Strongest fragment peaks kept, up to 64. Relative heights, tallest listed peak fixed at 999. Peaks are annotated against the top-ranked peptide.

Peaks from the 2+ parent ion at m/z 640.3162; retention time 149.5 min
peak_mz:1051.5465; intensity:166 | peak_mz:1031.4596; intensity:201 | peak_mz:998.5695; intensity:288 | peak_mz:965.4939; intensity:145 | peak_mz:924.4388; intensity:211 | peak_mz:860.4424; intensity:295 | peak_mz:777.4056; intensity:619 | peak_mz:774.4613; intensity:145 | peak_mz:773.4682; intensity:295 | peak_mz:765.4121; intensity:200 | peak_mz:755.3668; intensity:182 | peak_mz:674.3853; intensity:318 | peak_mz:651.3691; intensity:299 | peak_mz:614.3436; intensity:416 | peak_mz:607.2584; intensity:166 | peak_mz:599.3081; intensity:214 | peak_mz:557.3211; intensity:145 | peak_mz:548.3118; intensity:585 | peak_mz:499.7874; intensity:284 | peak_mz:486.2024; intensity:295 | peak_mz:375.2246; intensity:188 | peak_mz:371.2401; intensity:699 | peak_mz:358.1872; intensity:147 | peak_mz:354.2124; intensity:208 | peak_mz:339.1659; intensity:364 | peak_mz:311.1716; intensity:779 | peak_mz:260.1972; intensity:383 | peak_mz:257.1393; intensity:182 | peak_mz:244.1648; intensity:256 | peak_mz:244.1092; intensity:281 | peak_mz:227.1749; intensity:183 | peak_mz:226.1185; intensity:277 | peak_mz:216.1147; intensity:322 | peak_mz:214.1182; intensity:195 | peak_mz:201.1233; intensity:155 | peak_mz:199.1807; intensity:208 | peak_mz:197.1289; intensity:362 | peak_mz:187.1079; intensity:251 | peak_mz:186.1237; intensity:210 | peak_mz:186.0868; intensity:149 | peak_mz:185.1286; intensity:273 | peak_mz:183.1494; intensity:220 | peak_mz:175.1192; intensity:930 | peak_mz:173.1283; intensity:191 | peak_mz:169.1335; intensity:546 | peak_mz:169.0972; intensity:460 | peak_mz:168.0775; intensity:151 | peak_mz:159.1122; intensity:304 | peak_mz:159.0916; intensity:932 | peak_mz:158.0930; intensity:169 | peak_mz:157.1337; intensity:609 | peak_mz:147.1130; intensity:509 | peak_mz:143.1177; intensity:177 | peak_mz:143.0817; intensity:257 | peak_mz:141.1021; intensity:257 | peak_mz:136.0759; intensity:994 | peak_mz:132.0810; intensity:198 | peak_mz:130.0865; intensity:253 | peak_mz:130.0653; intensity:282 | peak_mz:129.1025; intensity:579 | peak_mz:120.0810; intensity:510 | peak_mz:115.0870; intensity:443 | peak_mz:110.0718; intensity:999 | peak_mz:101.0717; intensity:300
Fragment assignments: 175.1192 -> y1, 371.2401 -> y3, 557.3211 -> y4, 614.3436 -> y5, 777.4056 -> y6, 924.4388 -> y7, 186.0868 -> b2, 354.2124 -> y3-NH3, 860.4424 -> y7-CH4SO, 168.0775 -> b2-H2O, 339.1659 -> b4-NH3, 486.2024 -> b5-NH3, 101.0717 -> a1, 158.0930 -> a2, 136.0759 -> imm. Y, 159.0916 -> imm. W
Shortlist:
1. QGGLM[Oxidation]YGWPVR (99%)
Mass error: -0.1 ppm | Bond coverage: 7 of 10 | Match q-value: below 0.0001 | Precursor neutral mass: 1278.618 Da | Order not shown by the fragments: Q1-G2, G3-L4, P9-V10

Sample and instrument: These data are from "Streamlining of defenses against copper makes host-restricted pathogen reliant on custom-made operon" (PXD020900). The sample material stems from Bordetella bronchiseptica. Sample conditions: material: cells; medium: Stainer-Scholte medium. Digest: trypsin. The peptides were measured on Q Exactive.